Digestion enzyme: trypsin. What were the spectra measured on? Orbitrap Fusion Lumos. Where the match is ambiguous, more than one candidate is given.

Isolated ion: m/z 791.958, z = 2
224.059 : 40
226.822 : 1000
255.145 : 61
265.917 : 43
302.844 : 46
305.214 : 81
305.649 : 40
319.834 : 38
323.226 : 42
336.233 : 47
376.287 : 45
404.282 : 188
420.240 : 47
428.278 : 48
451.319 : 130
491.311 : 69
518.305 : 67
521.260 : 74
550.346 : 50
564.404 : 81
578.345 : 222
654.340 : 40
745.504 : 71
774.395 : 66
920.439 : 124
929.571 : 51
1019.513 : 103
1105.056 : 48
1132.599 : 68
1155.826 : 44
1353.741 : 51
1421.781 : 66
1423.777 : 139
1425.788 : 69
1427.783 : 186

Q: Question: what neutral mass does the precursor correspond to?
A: By the relation M = (m/z − 1.00728) × 2, M is 1581.901 Da.

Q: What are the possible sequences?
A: {"(tmtpro)-YGEHEVLK(tmtpro)": 0.90}

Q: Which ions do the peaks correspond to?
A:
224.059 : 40 ?
226.822 : 1000 ?
255.145 : 61 ?
265.917 : 43 ?
302.844 : 46 ?
305.214 : 81 whole tag
305.649 : 40 ?
319.834 : 38 ?
323.226 : 42 ?
336.233 : 47 ?
376.287 : 45 ?
404.282 : 188 ?
420.240 : 47 ?
428.278 : 48 ?
451.319 : 130 y1
491.311 : 69 ?
518.305 : 67 ?
521.260 : 74 ?
550.346 : 50 ?
564.404 : 81 y2
578.345 : 222 ?
654.340 : 40 b3
745.504 : 71 ?
774.395 : 66 ?
920.439 : 124 b5
929.571 : 51 y5
1019.513 : 103 b6
1105.056 : 48 ?
1132.599 : 68 b7
1155.826 : 44 ?
1353.741 : 51 ?
1421.781 : 66 ?
1423.777 : 139 ?
1425.788 : 69 ?
1427.783 : 186 ?